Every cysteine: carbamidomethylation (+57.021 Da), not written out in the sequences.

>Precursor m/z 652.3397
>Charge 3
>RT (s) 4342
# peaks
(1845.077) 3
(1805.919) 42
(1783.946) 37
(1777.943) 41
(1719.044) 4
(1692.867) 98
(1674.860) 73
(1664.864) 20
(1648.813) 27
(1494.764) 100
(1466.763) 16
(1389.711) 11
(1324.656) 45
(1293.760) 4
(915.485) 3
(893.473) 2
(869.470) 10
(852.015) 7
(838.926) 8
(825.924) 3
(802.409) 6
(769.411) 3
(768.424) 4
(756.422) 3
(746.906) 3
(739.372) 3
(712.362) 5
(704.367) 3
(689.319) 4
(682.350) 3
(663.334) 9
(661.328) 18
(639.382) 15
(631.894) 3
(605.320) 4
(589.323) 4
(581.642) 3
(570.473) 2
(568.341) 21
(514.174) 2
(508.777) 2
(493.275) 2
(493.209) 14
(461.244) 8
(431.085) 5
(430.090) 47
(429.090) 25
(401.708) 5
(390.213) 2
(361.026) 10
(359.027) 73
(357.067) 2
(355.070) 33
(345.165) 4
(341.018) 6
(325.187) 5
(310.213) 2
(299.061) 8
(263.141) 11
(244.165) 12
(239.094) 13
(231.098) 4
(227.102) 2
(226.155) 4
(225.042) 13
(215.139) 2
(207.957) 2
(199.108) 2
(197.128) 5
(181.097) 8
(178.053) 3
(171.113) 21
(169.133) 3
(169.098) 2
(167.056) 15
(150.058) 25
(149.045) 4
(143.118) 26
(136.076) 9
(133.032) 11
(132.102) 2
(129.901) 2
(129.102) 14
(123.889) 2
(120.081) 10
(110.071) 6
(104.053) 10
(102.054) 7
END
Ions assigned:
102.054 imm E
104.053 imm M
143.118 a2
150.058 y1
169.098 internal AP
171.113 b2
181.097 internal PT-H2O
197.128 internal TL-H2O
199.108 internal PT
215.139 internal TL
227.102 internal PE
263.141 y2
461.244 y4
605.320 b11(2+)
712.362 b13(2+)
739.372 b7
1324.656 b12
1466.763 a14
1494.764 b14
1664.864 a16
1674.860 b16-H2O
1692.867 b16
Call: GLDARPEVTRNDVAPTLM (0.90)
Formula: C82H139N25O28S
Precursor error: +1.6 ppm
Intensity explained: 42%
From protein: Cadherin-1 (Cdh1, P09803)
Organism: Mus musculus
Residues the ladder does not order: G1-L2, D3-E7, V8-N11, P15-T16

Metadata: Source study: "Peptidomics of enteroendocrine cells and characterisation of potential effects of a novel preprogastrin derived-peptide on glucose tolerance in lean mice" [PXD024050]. In terms of species, the sample is from Mus musculus. Undigested sample; no protease applied. Acquired on Q Exactive.